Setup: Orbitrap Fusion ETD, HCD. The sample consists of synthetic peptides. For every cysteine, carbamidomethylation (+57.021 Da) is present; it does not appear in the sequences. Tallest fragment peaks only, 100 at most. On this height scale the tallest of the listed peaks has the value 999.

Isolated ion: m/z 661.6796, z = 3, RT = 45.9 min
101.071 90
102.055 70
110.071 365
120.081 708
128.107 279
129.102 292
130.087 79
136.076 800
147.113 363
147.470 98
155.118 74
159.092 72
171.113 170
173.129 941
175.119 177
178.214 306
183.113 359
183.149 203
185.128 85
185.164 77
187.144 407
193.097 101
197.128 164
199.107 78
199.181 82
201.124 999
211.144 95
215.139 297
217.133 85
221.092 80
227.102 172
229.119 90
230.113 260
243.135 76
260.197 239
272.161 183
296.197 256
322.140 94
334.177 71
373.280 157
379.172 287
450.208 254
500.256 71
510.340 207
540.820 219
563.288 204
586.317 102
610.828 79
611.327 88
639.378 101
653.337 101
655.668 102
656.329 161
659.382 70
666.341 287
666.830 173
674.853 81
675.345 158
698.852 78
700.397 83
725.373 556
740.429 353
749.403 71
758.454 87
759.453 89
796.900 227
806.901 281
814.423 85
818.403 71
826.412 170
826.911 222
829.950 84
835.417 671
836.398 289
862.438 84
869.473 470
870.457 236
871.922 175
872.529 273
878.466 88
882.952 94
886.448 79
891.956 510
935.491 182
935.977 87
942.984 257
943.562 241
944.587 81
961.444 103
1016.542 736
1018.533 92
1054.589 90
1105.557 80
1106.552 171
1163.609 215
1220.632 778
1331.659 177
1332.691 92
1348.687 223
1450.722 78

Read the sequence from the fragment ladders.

Given a precursor m/z of 661.6796 and a charge of 3+, the neutral mass equals 1982.017 Da.

For the y series, read from the C-terminus and start from water plus a proton (19.018):
y1 147.113: +128.095 = K
y2 260.197: +113.084 = L/I
y3 373.280: +113.083 = L/I
y4 510.340: +137.060 = H
y5 639.378: +129.038 = E
y6 740.429: +101.051 = T
y7 869.473: +129.044 = E
y8 1016.542: +147.069 = F
y9 1163.609: +147.067 = F
y10 1220.632: +57.023 = G
y11 1348.687: +128.055 = Q
Step from the last y ion to MH+: 634.34 = a gap of unknown composition

Combined: [634.34 Da]QGFFETEHLLK. These steps give only the mass of each gap. L is written for L/I.

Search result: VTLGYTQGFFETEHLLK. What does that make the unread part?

- VTLGYT: calculated 634.333, observed 634.34
Calculated mass 1982.015 Da; observed 1982.017 Da.

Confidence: high, 99%
Peak identities:
147.113  y1
260.197  y2
373.280  y3
187.144  y3^2
510.340  y4
639.378  y5
740.429  y6
869.473  y7
1016.542  y8
1163.609  y9
1220.632  y10
610.828  y10^2
1348.687  y11
674.853  y11^2
725.373  y12^2
806.901  y13^2
835.417  y14^2
891.956  y15^2
201.124  b2
129.102  y1-H2O
130.087  y1-NH3
500.256  y8-NH3^2
1331.659  y11-NH3
666.341  y11-NH3^2
826.412  y14-H2O^2
826.911  y14-NH3^2
882.952  y15-H2O^2
183.113  b2-H2O
296.197  b3-H2O
173.129  a2
655.668  prec-H2O^3
171.113  internal LG
193.097  internal GY-CO
197.128  internal TL-H2O
215.139  internal TL
221.092  internal GY
230.113  internal TQ
272.161  internal TLG
322.140  internal GYT
334.177  internal LGY
101.071  Q immonium
102.055  E immonium
110.071  H immonium
120.081  F immonium
136.076  Y immonium
611.327  y10^2 M+1